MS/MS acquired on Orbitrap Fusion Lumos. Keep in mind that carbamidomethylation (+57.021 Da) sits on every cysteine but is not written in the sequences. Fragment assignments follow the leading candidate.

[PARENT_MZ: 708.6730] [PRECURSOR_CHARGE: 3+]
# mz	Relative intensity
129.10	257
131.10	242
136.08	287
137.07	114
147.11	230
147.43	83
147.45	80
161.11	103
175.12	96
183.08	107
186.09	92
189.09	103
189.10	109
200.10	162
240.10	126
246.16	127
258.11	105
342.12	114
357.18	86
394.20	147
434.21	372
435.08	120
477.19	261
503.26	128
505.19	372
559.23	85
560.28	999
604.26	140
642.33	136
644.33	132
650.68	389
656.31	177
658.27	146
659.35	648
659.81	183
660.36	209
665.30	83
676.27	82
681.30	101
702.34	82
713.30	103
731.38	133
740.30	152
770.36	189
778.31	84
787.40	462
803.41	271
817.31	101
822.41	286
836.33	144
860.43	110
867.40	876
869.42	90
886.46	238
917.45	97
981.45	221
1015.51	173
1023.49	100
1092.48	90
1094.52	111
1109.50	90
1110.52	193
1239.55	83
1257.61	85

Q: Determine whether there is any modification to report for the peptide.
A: Yes. The peptide carries the following: oxidation on M15.

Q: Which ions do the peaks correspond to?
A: y1 = 147.11; y5 = 656.31; y6 = 770.36; y7 = 867.40; y7++ = 434.21; y8 = 981.45; y9 = 1109.50; b2 = 189.09; b6 = 659.35; b7 = 787.40; b7++ = 394.20; b8 = 886.46; b9 = 1015.51; b11 = 1257.61; y1-H2O = 129.10; y7-CH4SO = 803.41; y8-CH4SO = 917.45; y9-NH3 = 1092.48; EQ-H2O internal = 240.10; EQ internal = 258.11; EVQ internal = 357.18; b6 iso1 = 660.36

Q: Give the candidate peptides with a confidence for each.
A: STNKEVQVEQNPNSM[Oxidation]FQK
Estimated probability: 0.99

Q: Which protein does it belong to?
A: Protein MODIFIER OF SNC1 1 (MOS1, Q9SB63), residues 1286 to 1303.

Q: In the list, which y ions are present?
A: y1, y5, y6, y7, y8 and y9.